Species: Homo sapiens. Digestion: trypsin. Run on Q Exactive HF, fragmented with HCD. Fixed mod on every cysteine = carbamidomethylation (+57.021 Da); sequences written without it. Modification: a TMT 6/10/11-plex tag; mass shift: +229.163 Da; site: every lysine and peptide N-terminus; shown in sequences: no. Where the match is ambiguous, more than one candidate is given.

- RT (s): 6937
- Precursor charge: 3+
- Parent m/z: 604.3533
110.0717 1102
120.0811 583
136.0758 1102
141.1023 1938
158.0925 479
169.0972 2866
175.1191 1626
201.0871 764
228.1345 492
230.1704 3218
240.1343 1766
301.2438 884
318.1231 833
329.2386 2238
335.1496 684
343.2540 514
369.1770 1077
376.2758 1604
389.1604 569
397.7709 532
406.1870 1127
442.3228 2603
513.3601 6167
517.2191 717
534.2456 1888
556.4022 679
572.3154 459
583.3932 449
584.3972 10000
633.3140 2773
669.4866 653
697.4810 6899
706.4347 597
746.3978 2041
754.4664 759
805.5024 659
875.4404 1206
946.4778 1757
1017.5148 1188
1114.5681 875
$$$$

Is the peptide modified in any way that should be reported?
No, none.

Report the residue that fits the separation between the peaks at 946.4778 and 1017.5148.
A difference of 71.0370 is observed; it matches alanine (A), residue mass 71.0371.

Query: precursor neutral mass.
Applying (m/z − 1.00728) × 3 yields 1810.038 Da.

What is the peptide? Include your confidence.
VLAALPAAELVQACR 0.99

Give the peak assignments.
175.1191,y1 +R
335.1496,y2 +C
406.1870,y3 +A
534.2456,y4 +Q
633.3140,y5 +V
746.3978,y6 +L
875.4404,y7 +E
946.4778,y8 +A
1017.5148,y9 +A
1114.5681,y10 +P
329.2386,b1 +V
442.3228,b2 +L
513.3601,b3 +A
584.3972,b4 +A
697.4810,b5 +L
158.0925,y1-NH3
318.1231,y2-NH3
389.1604,y3-NH3
517.2191,y4-NH3
301.2438,a1
556.4022,a4
669.4866,a5
141.1023,internal-PA-CO
169.0972,internal-PA
201.0871,internal-AE
228.1345,internal-VQ
240.1343,internal-PAA
369.1770,internal-PAAE
230.1704,tag ion